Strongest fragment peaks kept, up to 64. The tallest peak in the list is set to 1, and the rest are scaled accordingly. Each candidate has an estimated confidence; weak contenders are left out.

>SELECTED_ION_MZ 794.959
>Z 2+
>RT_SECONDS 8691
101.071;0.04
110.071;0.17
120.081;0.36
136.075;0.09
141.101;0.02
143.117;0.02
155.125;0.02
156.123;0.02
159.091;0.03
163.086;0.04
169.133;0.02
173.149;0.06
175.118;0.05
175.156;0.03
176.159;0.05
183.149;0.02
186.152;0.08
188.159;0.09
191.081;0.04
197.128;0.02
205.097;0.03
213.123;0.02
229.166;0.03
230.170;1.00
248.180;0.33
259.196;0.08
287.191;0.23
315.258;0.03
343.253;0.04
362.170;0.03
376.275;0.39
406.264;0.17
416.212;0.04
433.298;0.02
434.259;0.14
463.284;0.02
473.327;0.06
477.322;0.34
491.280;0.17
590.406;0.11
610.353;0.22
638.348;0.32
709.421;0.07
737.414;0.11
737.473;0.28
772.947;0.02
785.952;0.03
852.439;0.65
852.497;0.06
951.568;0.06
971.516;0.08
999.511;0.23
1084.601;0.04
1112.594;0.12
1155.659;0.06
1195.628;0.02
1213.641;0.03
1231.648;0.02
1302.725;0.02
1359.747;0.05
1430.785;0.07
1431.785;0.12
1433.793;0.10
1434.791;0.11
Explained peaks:
- y1, 376.28
- y2, 477.32
- y3, 590.41
- y4, 737.47
- y5, 852.50
- y6, 951.57
- y8, 1155.66
- y9, 1302.73
- b1, 287.19
- b2, 434.26
- b3, 491.28
- b4, 638.35
- b5, 737.41
- b6, 852.44
- b7, 999.51
- b8, 1112.59
- b9, 1213.64
- b9-H2O, 1195.63
- a1, 259.20
- a2, 406.26
- a3, 463.28
- a4, 610.35
- a5, 709.42
- a7, 971.52
- a8, 1084.60
- p-H2O²⁺, 785.95
- internal-FG, 205.10
- internal-FVD, 362.17
- immonium F, 120.08
- intact tag, 230.17
Leading candidate: (+229.16)-GFGFVDFITK(+229.16) - 99%
Mods: a TMT 6/10/11-plex tag on the N-terminus and a TMT 6/10/11-plex tag on K10
Formula: C72[13C]8H119N13[15N]2O18
Theoretical neutral mass: 1587.9067 Da
Cleavages seen: 9 of 9
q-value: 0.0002
Measured neutral mass: 1587.903 Da
Stretches of unproven order: none

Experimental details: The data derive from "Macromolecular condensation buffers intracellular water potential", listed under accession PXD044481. The sample analysed here came from Mus musculus. Sample conditions: material: primary lung fibroblasts; tmt channels: control, hypoosmotic, hyperosmotic, low temperature, high temperature (duplicates) mixed in one run. The sample was digested using trypsin. Fragment spectra were generated by HCD and measured on Q Exactive.